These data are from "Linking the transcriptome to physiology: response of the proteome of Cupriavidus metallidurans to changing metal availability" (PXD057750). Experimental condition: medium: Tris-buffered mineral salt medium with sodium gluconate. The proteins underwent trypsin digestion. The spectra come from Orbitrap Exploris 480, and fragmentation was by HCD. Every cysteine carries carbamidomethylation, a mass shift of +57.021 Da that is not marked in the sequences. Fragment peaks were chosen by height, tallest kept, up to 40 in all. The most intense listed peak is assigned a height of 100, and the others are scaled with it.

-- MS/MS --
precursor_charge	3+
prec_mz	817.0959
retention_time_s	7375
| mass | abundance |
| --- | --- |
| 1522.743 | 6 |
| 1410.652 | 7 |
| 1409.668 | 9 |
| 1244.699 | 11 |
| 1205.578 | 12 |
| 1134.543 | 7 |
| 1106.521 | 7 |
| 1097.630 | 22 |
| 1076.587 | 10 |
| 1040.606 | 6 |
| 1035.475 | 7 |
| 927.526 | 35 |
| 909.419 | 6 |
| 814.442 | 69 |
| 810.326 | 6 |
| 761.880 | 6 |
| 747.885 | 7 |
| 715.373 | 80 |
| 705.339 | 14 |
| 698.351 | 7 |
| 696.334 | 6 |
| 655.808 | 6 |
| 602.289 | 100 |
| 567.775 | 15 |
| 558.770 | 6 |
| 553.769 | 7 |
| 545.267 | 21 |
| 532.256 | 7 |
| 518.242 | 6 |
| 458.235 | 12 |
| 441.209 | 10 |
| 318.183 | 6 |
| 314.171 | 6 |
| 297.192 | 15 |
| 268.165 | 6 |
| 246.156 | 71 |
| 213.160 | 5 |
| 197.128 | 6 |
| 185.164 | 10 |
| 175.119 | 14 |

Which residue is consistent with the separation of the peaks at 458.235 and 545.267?
gap=87.032; residue=serine (S); residue mass=87.032

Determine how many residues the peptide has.
It contains 25 residues.

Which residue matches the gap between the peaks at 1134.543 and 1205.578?
Gap 71.035: alanine (A), residue mass 71.037.

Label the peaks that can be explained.
175.119,y1 +R
246.156,y2 +A
458.235,y4 +PD
545.267,y5 +S
602.289,y6 +G
715.373,y7 +L
814.442,y8 +V
927.526,y9 +L
1040.606,y10 +L
1097.630,y11 +G
1244.699,y12 +F
197.128,b2 +VP
268.165,b3 +A
532.256,b11^2+
1134.543,b12 +A
567.775,b12^2+
1205.578,b13 +A
1409.668,b15 +FG
705.339,b15^2+
1522.743,b16 +L
761.880,b16^2+
441.209,y4-NH3
698.351,y7-NH3
558.770,b12-H2O^2+
696.334,b15-H2O^2+
185.164,internal LV-CO
213.160,internal LV
297.192,internal PAK
318.183,internal FGL

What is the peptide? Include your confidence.
- VPAKPDEDGPGAAFGLLVLGSPDAR	firm

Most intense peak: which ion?
For m/z 602.289, the assignment is y6: the last 6 residues (GSPDAR), charge 1+.

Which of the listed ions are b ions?
b2, b3, b11, b12, b13, b15 and b16.

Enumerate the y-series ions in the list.
y1, y2, y4, y5, y6, y7, y8, y9, y10, y11 and y12.